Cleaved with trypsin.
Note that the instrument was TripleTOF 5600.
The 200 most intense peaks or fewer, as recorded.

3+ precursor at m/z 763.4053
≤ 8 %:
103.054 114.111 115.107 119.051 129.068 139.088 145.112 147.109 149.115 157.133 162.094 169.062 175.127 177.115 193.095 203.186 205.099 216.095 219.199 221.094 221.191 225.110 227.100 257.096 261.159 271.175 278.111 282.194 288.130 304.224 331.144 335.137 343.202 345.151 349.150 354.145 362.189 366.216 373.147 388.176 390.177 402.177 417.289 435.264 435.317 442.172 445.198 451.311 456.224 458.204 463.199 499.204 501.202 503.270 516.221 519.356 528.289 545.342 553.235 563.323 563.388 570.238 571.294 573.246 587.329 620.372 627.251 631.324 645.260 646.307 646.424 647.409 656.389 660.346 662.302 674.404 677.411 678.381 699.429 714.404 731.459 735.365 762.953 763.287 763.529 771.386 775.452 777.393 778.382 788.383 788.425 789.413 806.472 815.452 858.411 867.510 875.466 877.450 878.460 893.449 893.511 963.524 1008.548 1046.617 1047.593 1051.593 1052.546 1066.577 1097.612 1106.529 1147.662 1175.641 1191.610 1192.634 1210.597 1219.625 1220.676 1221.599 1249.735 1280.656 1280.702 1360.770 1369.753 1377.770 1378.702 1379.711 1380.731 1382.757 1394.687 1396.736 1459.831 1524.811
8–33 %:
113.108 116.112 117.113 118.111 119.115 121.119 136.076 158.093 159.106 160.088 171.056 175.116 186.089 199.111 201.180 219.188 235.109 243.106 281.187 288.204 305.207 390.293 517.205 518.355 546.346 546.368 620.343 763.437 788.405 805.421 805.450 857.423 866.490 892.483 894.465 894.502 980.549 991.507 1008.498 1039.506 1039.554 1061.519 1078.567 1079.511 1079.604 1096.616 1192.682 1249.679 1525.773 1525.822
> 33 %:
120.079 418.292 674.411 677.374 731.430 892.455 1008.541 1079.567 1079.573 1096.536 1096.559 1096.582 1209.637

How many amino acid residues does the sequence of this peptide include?
Length: 18 residues.

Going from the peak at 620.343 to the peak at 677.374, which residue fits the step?
Spacing 57.031 -> glycine (G), residue mass 57.021.

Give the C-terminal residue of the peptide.
R (arginine).

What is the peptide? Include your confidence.
[+304.2054]-LQQGYNAIGFSQGGQFLR (confidence 99%)

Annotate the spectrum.
reporter (113.108), reporter (114.111), reporter (115.107), reporter (116.112), reporter (117.113), reporter (118.111), reporter (119.115), reporter (121.119), Y immonium (136.076), y1-NH3 (158.093), y1 (175.116), internal SQ (216.095), internal FS (235.109), internal QGG (243.106), internal FL (261.159), y2-NH3 (271.175), internal YN (278.111), y2 (288.204), internal QGY (349.150), internal GGQF (390.177), a1 (390.293), b1 (418.292), y3 (435.264), a2 (518.355), a2 iso1 (519.356), b2 (546.346), y4 (563.323), y5 (620.343), a3 (646.424), b3-H2O (656.389), y6-NH3 (660.346), b3 (674.411), y6 (677.374), y6 iso1 (678.381), b4-NH3 (714.404), b4 (731.430), y7-NH3 (788.405), y7-NH3 iso1 (789.413), y7 (805.421), b5-NH3 (877.450), b5-NH3 iso1 (878.460), y8 (892.455), b5 (894.502), b6-NH3 (991.507), b6 (1008.541), y9 (1039.506), y10-NH3 (1079.511), b7 (1079.573), y10 (1096.559), b8-NH3 (1175.641), y11-H2O (1191.610), b8 (1192.682), y11 (1209.637), b9 (1249.679), y12 (1280.656), y13 (1394.687), b10 (1396.736)

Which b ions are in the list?
b1, b2, b3, b4, b5, b6, b7, b8, b9 and b10.

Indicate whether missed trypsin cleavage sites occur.
There are none.

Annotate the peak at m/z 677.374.
m/z 677.374 is identified as y6, representing the last 6 residues (GGQFLR), charge 1+.

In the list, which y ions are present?
y1, y2, y3, y4, y5, y6, y7, y8, y9, y10, y11, y12 and y13.